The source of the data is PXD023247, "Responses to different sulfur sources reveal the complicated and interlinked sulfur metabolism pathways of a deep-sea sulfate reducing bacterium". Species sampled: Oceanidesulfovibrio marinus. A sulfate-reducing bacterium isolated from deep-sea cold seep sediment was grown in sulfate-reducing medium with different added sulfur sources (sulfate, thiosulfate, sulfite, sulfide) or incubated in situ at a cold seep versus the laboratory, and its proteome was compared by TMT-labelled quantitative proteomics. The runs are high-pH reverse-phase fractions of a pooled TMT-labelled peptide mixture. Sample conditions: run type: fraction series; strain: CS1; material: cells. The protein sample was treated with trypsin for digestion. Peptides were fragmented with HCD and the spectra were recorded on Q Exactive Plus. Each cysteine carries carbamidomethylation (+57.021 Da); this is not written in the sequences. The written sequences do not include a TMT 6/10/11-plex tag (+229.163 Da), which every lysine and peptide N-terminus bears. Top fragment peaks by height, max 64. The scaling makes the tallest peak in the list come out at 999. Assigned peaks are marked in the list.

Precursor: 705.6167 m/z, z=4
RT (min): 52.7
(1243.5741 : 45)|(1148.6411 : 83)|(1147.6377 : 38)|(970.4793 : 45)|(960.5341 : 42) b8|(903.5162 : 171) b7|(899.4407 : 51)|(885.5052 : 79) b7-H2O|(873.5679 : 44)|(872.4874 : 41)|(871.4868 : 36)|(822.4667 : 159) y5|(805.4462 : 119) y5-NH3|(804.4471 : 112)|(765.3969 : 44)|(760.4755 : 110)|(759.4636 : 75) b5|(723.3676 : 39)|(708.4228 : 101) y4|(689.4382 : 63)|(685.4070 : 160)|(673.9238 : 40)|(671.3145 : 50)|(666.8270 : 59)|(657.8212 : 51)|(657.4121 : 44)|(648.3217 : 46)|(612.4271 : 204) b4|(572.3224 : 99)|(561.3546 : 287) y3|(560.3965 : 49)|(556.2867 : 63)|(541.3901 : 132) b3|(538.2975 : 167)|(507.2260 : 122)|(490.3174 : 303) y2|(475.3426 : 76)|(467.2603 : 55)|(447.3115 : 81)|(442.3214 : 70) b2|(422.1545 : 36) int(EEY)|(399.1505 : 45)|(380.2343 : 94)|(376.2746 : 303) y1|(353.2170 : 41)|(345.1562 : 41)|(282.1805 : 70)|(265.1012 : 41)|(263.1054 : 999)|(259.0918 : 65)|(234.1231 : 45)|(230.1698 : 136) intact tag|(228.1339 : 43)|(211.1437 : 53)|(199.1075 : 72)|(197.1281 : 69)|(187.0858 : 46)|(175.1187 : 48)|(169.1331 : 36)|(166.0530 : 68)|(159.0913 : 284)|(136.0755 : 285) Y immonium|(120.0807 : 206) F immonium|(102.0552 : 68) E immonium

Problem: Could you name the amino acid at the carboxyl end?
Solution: K (lysine).

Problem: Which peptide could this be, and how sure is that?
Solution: VIVAM(+15.99)GSGCETIEEYINFANK [firm, 99%]

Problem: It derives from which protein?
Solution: Pyruvate:ferredoxin oxidoreductase (nifJ, A0ABX6NC80), residues 272 to 292.

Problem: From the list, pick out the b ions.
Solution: b2, b3, b4, b5, b7 and b8.

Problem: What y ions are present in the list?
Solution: y1, y2, y3, y4 and y5.

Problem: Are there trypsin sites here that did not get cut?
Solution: The peptide contains none.